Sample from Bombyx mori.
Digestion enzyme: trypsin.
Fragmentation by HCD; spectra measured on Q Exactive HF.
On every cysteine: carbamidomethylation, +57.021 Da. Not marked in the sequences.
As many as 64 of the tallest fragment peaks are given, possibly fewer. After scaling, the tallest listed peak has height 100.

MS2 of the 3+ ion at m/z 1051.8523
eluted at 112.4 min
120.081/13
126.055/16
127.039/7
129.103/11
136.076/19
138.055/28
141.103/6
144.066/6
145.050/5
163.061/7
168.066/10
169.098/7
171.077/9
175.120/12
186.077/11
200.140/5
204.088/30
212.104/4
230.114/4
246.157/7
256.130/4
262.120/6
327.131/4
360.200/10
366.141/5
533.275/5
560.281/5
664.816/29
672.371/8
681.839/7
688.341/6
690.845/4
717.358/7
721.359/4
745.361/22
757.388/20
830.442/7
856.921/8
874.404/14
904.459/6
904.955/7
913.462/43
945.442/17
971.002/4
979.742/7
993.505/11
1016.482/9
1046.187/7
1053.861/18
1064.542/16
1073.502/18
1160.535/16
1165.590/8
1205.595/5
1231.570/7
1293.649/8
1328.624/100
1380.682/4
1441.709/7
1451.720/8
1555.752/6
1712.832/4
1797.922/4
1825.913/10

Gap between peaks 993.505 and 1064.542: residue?
They sit 71.037 apart, and that matches alanine (A) (residue mass 71.037).

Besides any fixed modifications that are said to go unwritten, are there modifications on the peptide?
None to report.

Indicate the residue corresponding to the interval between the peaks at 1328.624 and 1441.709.
The match is leucine or isoleucine (L/I): gap 113.085, residue mass 113.084.

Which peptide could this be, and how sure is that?
RLVTSDGTYATQSAFNLPASGAAEGGAAEGGAR
Assignment confidence: confident, 99%

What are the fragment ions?
175.120 = y1 | 246.157 = y2 | 360.200 = y4 | 560.281 = y6 | 688.341 = y8 | 745.361 = y9 | 874.404 = y10 | 945.442 = y11 | 1016.482 = y12 | 1073.502 = y13 | 1160.535 = y14 | 1231.570 = y15 | 1328.624 = y16 | 664.816 = y16++ | 1441.709 = y17 | 721.359 = y17++ | 1555.752 = y18 | 672.371 = b6 | 830.442 = b8 | 993.505 = b9 | 1064.542 = b10 | 1165.590 = b11 | 1293.649 = b12 | 1380.682 = b13 | 690.845 = b13++ | 1451.720 = b14 | 1712.832 = b16 | 856.921 = b16++ | 1825.913 = b17 | 913.462 = b17++ | 681.839 = b13-H2O++ | 717.358 = b14-H2O++ | 904.459 = b17-H2O++ | 904.955 = b17-NH3++ | 1797.922 = a17 | 141.103 = internal PA-CO | 169.098 = internal PA | 212.104 = internal TQ-H2O | 230.114 = internal TQ | 256.130 = internal PAS | 262.120 = internal FN | 120.081 = immonium F | 136.076 = immonium Y

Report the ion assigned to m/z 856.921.
Ion: b16++. m/z: 856.921. Corresponds to the first 16 residues (RLVTSDGTYATQSAFN), charge 2+.